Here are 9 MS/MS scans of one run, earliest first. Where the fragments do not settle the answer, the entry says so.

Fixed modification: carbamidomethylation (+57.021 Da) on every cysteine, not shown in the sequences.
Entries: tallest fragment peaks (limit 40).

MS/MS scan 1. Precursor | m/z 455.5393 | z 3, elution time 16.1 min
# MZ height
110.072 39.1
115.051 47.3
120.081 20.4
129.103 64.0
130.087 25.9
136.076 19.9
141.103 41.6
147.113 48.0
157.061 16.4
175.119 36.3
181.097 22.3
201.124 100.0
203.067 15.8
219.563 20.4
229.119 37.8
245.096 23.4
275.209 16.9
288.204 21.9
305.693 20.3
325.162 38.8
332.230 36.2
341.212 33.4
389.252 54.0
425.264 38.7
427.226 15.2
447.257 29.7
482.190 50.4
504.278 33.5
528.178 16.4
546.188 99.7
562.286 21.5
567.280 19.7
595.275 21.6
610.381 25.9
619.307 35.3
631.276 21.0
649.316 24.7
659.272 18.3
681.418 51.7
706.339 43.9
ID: M[+15.9949]PEDGLSDDK[+114.0429]K (confident, 99%)
Peak identities: y1-H2O+ at 129.10, y1-NH3+ at 130.09, y1+ at 147.11, b2-CH4SO+ at 181.10, b2+ at 245.10, y2+ at 389.25, b5-CH4SO+ at 482.19, y3+ at 504.28, b5-H2O+ at 528.18, b5+ at 546.19, b6-CH4SO+ at 595.28, y4+ at 619.31, a6+ at 631.28, b6+ at 659.27, y5+ at 706.34

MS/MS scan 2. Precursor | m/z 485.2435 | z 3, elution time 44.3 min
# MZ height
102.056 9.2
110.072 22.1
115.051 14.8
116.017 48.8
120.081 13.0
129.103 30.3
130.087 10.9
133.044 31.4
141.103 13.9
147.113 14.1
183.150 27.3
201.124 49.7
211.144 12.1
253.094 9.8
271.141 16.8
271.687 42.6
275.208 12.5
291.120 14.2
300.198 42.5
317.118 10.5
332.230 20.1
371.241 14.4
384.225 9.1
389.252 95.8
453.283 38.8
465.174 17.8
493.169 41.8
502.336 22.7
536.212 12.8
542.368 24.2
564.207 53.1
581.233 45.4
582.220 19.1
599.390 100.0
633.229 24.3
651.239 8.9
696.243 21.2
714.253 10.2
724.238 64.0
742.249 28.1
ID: EEDHACIPIK[+114.0429]K (confident, 99%)
Peak identities: a1+ at 102.06, immonium H at 110.07, y1-H2O+ at 129.10, y1-NH3+ at 130.09, immonium C(cam) at 133.04, y1+ at 147.11, internal-IP-CO at 183.15, internal-IP at 211.14, internal-DH at 253.09, y4++ at 300.20, y2-H2O+ at 371.24, y2+ at 389.25, internal-PIK[+114.0429] at 453.28, b4-H2O+ at 493.17, y3+ at 502.34, b5-H2O+ at 564.21, b5+ at 582.22, y4+ at 599.39, a6+ at 714.25, b6-H2O+ at 724.24, b6+ at 742.25

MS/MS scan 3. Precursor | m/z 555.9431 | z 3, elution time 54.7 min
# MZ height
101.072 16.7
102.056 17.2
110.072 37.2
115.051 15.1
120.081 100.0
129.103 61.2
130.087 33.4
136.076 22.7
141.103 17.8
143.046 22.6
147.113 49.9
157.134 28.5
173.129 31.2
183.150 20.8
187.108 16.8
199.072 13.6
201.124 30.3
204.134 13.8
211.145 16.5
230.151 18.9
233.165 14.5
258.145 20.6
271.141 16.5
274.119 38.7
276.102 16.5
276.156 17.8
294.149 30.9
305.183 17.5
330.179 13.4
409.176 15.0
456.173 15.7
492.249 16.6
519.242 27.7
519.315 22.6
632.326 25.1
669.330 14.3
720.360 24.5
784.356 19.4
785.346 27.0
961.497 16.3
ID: NN[+0.9840]QSLFSK[+114.0429]INEEK (tentative, 45%); N[+0.9840]NQSLFSK[+114.0429]INEEK (doubtful, 20%); other (doubtful, 35%)
Peak identities (first sequence): immonium Q at 101.07, immonium E at 102.06, immonium F at 120.08, y1-H2O+ at 129.10, y1-NH3+ at 130.09, y1+ at 147.11, y2-H2O+ at 258.15, y2+ at 276.16, y4+ at 519.24, y5+ at 632.33, y7+ at 961.50

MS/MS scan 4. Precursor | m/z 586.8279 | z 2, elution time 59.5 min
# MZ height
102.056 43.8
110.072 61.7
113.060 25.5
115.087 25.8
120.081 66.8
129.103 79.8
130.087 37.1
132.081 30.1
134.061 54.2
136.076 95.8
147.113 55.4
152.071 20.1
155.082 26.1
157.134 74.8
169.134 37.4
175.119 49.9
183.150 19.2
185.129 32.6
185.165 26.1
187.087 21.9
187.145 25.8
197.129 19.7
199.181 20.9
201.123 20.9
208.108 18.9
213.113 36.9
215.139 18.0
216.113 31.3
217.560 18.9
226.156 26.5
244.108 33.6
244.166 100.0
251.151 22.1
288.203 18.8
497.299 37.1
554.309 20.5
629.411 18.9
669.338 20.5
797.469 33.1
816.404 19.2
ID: YP[+15.9949]VGVHFLPK (doubtful, 30%); other (leaning, 70%)
Peak identities: immonium H at 110.07, immonium F at 120.08, y1-H2O+ at 129.10, y1-NH3+ at 130.09, immonium Y at 136.08, y1+ at 147.11, y2-H2O+ at 226.16, y2+ at 244.17, b6+ at 669.34, y7+ at 797.47, b7+ at 816.40

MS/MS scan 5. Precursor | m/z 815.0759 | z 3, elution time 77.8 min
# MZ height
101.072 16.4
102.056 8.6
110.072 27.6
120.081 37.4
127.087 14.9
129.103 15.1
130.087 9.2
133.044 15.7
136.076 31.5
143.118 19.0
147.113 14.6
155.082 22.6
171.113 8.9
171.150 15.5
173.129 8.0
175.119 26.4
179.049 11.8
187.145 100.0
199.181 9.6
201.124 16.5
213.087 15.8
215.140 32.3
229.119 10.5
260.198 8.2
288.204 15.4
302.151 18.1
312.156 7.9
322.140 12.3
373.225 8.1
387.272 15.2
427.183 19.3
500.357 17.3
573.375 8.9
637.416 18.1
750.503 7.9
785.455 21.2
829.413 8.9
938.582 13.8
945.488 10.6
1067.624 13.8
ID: GPFVEAEVPDVDLECPDAK[+114.0429]LK via the M+1 peak (fairly confident, 90%)
Peak identities: immonium E at 102.06, immonium F at 120.08, a2+ at 127.09, y1-H2O+ at 129.10, y1-NH3+ at 130.09, immonium C(cam) at 133.04, y1+ at 147.11, b2+ at 155.08, y2+ at 260.20, b3+ at 302.15, internal-VPD at 312.16, internal-PDVD at 427.18, y4+ at 573.38, y6+ at 785.46, b8+ at 829.41, y7+ at 945.49

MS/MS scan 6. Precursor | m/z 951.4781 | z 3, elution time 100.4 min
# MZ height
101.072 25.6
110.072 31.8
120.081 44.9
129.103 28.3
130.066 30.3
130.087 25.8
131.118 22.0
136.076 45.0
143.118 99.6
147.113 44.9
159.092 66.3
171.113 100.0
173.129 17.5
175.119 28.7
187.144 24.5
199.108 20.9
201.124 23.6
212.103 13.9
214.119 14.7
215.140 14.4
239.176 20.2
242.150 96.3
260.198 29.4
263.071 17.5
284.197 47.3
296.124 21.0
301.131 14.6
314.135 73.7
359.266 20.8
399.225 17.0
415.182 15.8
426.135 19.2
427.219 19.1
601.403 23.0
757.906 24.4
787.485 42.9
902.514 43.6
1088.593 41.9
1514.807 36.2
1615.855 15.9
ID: GILQYDM[+15.9949]WNVTPTDLWDWK[+114.0429]VLK via the M+1 peak (leaning, 80%); GILQYDMW[+15.9949]NVTPTDLWDWK[+114.0429]VLK via the M+1 peak (doubtful, 15%)
Same sequence; the site is what is uncertain.
Peak identities (first sequence): immonium Q at 101.07, y1-H2O+ at 129.10, y1-NH3+ at 130.09, immonium Y at 136.08, a2+ at 143.12, y1+ at 147.11, immonium W at 159.09, b2+ at 171.11, internal-VT-CO at 173.13, internal-TP at 199.11, internal-VT at 201.12, internal-NV at 214.12, internal-LQ at 242.15, y2+ at 260.20, internal-DM[+15.9949] at 263.07, b3+ at 284.20, internal-PTD-H2O at 296.12, internal-WN at 301.13, internal-PTD at 314.14, y3+ at 359.27, internal-VTPT at 399.23, internal-TPTD at 415.18, internal-YDM[+15.9949] at 426.14, internal-PTDL at 427.22, y4+ at 601.40, y11++ at 757.91, y5+ at 787.49, y6+ at 902.51, y7+ at 1088.59, y11+ at 1514.81, y12+ at 1615.86

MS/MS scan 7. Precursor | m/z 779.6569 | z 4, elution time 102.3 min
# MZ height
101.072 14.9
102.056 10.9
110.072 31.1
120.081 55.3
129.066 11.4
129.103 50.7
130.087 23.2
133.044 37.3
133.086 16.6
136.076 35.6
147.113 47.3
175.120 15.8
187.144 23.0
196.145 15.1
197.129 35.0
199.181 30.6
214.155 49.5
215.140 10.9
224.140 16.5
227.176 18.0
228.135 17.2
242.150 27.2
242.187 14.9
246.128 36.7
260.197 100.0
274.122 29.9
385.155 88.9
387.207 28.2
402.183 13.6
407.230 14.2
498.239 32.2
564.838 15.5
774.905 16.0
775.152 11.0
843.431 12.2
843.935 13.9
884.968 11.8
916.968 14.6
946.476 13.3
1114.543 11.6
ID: QLCLLLNAENIFHSM[+15.9949]ADILLREEDLK via the M+1 peak (fairly confident, 90%)
Peak identities: a1+ at 101.07, immonium E at 102.06, immonium H at 110.07, immonium F at 120.08, y1-H2O+ at 129.10, y1-NH3+ at 130.09, immonium C(cam) at 133.04, y1+ at 147.11, internal-LL-CO at 199.18, a2+ at 214.16, b2-H2O+ at 224.14, internal-LL at 227.18, internal-LN at 228.14, b2+ at 242.15, y2-H2O+ at 242.19, internal-LC-CO at 246.13, y2+ at 260.20, internal-LC at 274.12, b3-NH3+ at 385.16, internal-LCL at 387.21, b3+ at 402.18, b4-NH3+ at 498.24, y9++ at 564.84, y13++ at 774.91, parent-NH3++++ at 775.15, y14++ at 843.43, y14++ 13C at 843.94, y15-CH4SO++ at 884.97, y15++ at 916.97

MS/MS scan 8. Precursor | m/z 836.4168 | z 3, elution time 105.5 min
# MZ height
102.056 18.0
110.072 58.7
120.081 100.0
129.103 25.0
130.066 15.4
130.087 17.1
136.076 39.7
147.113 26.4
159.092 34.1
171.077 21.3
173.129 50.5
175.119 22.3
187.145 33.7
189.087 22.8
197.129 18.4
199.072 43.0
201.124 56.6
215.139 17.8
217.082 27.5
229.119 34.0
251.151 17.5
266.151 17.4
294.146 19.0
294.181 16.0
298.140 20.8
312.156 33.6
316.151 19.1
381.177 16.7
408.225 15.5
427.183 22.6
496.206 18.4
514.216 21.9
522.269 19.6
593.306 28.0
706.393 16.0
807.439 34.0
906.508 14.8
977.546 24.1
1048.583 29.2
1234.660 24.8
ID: ESLDSVEFDLHWAAVTLANNFK via the M+1 peak (confident, 99%)
Peak identities: a1+ at 102.06, immonium H at 110.07, immonium F at 120.08, y1-H2O+ at 129.10, y1-NH3+ at 130.09, y1+ at 147.11, immonium W at 159.09, internal-SL-CO at 173.13, internal-TL-CO at 187.15, a2+ at 189.09, internal-TL-H2O at 197.13, b2-H2O+ at 199.07, internal-SL at 201.12, internal-TL at 215.14, b2+ at 217.08, internal-LD at 229.12, internal-LH at 251.15, y2+ at 294.18, internal-SLD-H2O at 298.14, b3-H2O+ at 312.16, internal-SLD at 316.15, y3+ at 408.23, b4-H2O+ at 427.18, b5-H2O+ at 514.22, y4+ at 522.27, y5+ at 593.31, y6+ at 706.39, y7+ at 807.44, y8+ at 906.51, y9+ at 977.55, y10+ at 1048.58, y11+ at 1234.66

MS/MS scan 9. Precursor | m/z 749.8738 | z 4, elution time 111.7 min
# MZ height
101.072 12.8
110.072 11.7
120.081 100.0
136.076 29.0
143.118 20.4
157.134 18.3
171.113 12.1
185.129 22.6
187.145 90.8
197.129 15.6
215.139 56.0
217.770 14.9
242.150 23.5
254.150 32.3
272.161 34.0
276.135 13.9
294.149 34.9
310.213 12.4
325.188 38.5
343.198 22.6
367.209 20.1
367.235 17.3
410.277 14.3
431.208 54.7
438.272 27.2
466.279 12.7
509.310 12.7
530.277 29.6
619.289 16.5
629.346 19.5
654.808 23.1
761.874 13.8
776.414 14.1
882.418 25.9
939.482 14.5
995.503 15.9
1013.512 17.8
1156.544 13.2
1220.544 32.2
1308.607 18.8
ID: unidentified

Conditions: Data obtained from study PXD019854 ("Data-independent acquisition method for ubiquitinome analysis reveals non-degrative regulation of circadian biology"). Origin (species): Homo sapiens. Recorded for this sample: strain: U2OS; material: cells; treatment: MG132 (proteasome inhibitor); dose: 10 µM; time: 4 h; medium: DMEM with 10% fetal bovine serum; extract: diGly (K-ε-GG) antibody enrichment; fraction: pool P2. Protein cleavage by trypsin. Measured on Q Exactive (HCD).